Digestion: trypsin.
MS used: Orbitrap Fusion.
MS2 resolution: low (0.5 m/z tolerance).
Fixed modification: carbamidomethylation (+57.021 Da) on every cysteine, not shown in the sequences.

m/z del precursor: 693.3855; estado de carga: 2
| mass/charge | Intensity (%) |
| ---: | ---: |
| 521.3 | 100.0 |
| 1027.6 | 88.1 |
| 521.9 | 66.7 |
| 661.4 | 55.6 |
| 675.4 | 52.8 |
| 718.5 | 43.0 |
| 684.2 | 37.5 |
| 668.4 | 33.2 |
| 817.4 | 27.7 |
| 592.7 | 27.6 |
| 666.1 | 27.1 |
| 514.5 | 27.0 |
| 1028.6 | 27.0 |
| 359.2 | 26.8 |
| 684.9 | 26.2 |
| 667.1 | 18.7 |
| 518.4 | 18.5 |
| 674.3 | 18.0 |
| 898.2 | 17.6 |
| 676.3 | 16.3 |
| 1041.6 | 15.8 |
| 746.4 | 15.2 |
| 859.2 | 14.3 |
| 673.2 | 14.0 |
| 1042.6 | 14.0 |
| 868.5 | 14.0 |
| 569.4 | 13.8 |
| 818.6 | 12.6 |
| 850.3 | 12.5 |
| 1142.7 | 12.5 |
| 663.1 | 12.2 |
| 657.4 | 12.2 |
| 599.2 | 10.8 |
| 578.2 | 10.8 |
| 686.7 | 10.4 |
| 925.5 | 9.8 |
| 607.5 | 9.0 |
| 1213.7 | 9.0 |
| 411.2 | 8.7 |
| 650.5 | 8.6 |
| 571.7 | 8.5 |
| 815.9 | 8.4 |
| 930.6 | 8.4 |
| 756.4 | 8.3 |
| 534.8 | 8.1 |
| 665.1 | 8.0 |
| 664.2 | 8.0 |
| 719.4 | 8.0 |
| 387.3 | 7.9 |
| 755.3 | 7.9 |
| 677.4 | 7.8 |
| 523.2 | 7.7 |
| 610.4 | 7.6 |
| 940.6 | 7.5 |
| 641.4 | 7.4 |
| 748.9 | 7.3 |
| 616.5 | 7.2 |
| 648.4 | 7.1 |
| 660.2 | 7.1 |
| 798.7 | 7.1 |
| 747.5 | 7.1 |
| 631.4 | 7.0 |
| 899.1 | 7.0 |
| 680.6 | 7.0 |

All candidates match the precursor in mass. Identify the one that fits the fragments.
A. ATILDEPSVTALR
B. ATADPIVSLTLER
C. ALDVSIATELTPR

B, sequence ATADPIVSLTLER.

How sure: near certain, 99%
Peaks accounted for: 359.2: b(4), 514.5: y(9)^2, 518.4: y(4), 569.4: b(6), 607.5: y(11)^2, 631.4: y(5), 650.5: b(7)-18, 668.4: b(7), 684.2: precursor-18^2, 718.5: y(6), 719.4: y(6) 13C, 755.3: b(8), 817.4: y(7), 818.6: y(7) 13C, 868.5: b(9), 930.6: y(8), 1027.6: y(9), 1028.6: y(9) 13C, 1142.7: y(10), 1213.7: y(11)